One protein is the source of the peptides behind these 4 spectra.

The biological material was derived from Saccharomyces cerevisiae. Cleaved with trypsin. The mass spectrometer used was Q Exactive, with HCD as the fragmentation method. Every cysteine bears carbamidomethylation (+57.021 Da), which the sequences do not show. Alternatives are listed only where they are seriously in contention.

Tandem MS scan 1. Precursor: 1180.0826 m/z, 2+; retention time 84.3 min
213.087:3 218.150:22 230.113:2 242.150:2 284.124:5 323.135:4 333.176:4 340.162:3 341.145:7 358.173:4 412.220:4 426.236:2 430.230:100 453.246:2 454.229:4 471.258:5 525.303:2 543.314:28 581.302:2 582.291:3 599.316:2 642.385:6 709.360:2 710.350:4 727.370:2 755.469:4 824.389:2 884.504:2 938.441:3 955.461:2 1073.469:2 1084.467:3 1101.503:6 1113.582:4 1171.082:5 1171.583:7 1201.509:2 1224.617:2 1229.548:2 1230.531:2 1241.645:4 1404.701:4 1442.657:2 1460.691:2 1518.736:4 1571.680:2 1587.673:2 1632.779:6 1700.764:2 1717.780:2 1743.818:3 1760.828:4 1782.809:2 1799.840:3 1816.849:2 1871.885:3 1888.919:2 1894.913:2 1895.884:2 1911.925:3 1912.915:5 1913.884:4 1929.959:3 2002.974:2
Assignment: QTQLQQNNYQNDELVIPDAK, probability 99%
Peak labels:
430.230: y4
543.314: y5
218.150: y2
1171.583: precursor-NH3^2
341.145: b3-NH3
1101.503: b9-NH3
1632.779: y14
642.385: y6
284.124: internal-PDA
1912.915: b16-NH3
471.258: b4
1171.082: precursor-H2O^2
1241.645: y11
358.173: b3
1113.582: y10
454.229: b4-NH3
412.220: y4-H2O
710.350: b6-NH3
1760.828: y15
1404.701: y12
1518.736: y13
333.176: y3
755.469: y7
582.291: b5-NH3
938.441: b8-NH3
340.162: b3-H2O
1911.925: b16-H2O
1929.959: b16
1799.840: b15-NH3
213.087: b2-NH3
1743.818: y15-NH3
1871.885: y16-NH3
525.303: y5-H2O
1888.919: y16
581.302: b5-H2O
709.360: b6-H2O
1587.673: b13-NH3
599.316: b5
824.389: b7-NH3
230.113: b2
453.246: b4-H2O
1224.617: y11-NH3
1700.764: b14-NH3
727.370: b6
1816.849: b15
955.461: b8
242.150: internal-QL
1229.548: b10-NH3
1717.780: b14
884.504: y8

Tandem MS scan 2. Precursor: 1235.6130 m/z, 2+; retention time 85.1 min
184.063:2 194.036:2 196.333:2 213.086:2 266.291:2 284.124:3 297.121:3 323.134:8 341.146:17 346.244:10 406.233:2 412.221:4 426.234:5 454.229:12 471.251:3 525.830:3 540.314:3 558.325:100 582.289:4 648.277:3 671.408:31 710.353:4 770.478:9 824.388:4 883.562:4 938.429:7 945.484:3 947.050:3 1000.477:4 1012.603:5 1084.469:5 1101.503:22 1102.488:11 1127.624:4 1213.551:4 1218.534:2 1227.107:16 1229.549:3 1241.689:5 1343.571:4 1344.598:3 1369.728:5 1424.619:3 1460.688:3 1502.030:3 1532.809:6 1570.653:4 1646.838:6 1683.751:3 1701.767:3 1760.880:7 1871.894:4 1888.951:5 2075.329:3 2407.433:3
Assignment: [Gln->pyro-Glu]-QTQLQQNNYQNDELVIPDAKK, probability 99%
Peak labels:
558.325: y5
671.408: y6
1101.503: b9
341.146: b3
1227.107: precursor-NH3^2
454.229: b4
346.244: y3
770.478: y7
323.134: b3-H2O
938.429: b8
1760.880: y15
1646.838: y14
1532.809: y13
1369.728: y12
1888.951: y16
1241.689: y11
1084.469: b9-NH3
1012.603: y9
426.234: a4
582.289: b5
710.353: b6
1127.624: y10
883.562: y8
412.221: internal-PDAK
1000.477: y17-NH3^2
1871.894: y16-NH3
824.388: b7
1570.653: b13-NH3
284.124: internal-PDA
540.314: y5-H2O
1229.549: b10
213.086: b2

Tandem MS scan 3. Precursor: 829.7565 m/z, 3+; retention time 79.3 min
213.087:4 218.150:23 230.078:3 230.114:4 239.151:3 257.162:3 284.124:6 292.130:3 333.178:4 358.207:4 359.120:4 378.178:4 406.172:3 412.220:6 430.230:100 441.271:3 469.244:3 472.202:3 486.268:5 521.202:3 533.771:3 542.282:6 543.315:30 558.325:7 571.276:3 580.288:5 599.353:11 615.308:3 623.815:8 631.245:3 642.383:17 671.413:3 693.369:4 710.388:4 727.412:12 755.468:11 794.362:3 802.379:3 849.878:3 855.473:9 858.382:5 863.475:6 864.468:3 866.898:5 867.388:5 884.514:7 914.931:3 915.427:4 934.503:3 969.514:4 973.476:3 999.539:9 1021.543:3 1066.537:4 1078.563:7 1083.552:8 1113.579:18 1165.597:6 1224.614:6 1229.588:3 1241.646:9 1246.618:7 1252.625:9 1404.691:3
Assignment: KQTQLQQNNYQNDELVIPDAK, probability 99%
Peak labels:
430.230: y4
543.315: y5
218.150: y2
1113.579: y10
642.383: y6
727.412: b6
599.353: b5
755.468: y7
999.539: y9
1241.646: y11
855.473: b7
623.815: b10^2
1083.552: b9
884.514: y8
1246.618: b10
542.282: b9^2
412.220: y4-H2O
284.124: internal-PDA
1224.614: y11-NH3
486.268: b4
866.898: b14^2
858.382: b14-NH3^2
969.514: b8
915.427: b15-NH3^2 M+1
710.388: b6-NH3
333.178: y3
358.207: b3
1066.537: b9-NH3
213.087: internal-PD
359.120: internal-NDE
230.114: internal-QT
406.172: internal-NYQ
292.130: internal-YQ
1404.691: y12
257.162: b2
239.151: b2-H2O
914.931: b15-NH3^2
802.379: b13^2
533.771: b9-NH3^2
472.202: internal-NDEL
469.244: b4-NH3
230.078: internal-ND
521.202: internal-YQND
1229.588: b10-NH3

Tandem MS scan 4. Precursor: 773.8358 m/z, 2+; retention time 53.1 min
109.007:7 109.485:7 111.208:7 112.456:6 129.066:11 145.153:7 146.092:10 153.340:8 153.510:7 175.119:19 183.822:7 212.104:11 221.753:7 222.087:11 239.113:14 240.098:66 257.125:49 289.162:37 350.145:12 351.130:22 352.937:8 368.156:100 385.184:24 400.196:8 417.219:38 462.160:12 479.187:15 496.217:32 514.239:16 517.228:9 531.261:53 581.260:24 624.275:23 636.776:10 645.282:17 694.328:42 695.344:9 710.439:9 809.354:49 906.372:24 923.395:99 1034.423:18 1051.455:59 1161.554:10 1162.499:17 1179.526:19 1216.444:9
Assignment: [Gln->pyro-Glu]-QQQQQNDYNQNR, probability 99%
Peak labels:
368.156: b3
923.395: y7
240.098: b2
1051.455: y8
531.261: y4
257.125: internal-QQ
809.354: y6
694.328: y5
417.219: y3
289.162: y2
496.217: b4
581.260: y9-H2O^2
385.184: internal-QQQ
906.372: y7-NH3
624.275: b5
351.130: b3-NH3
1179.526: y9
175.119: y1
1034.423: y8-NH3
645.282: y10-H2O^2
1162.499: y9-NH3
514.239: y4-NH3
479.187: b4-NH3
350.145: b3-H2O
212.104: a2
222.087: b2-H2O
517.228: y8-H2O^2
400.196: y3-NH3

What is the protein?
Enhancer of mRNA-decapping protein 3 (EDC3, P39998).

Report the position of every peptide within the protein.
QQQQQNDYNQNR (74-85), KQTQLQQNNYQNDELVIPDAK (141-161), QTQLQQNNYQNDELVIPDAK (142-161), QTQLQQNNYQNDELVIPDAKK (142-162).

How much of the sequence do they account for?
That is 34 of 551 residues, so 6%.